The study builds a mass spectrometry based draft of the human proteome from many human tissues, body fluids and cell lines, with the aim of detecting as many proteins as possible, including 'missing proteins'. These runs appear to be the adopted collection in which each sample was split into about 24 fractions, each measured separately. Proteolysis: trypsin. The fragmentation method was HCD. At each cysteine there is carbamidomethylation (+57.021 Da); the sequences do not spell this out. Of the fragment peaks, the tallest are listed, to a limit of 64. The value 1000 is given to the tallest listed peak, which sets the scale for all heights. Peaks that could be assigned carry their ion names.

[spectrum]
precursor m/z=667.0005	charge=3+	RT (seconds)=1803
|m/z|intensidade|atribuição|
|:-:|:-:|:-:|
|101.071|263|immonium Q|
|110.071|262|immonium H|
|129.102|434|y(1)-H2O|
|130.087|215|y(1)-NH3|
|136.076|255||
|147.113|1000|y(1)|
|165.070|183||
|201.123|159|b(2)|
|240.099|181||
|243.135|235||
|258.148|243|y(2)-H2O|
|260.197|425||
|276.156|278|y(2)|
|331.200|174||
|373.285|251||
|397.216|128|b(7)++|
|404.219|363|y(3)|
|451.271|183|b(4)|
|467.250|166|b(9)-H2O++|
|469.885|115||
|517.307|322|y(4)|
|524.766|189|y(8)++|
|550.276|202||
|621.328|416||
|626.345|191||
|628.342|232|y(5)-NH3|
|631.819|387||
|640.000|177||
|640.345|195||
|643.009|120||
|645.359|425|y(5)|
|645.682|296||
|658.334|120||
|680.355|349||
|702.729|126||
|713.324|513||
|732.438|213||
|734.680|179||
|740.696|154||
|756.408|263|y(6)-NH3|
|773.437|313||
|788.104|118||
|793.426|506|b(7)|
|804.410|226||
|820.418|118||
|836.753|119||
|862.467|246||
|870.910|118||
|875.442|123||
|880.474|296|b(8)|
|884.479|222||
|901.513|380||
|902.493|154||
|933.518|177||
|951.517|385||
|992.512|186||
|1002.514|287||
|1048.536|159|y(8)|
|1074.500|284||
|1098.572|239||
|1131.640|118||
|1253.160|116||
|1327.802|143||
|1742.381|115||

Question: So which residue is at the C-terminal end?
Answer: Residue: lysine (K).

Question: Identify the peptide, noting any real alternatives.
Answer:
1. LSLHNDISAM(ox)QQQLQEK - confident, 99%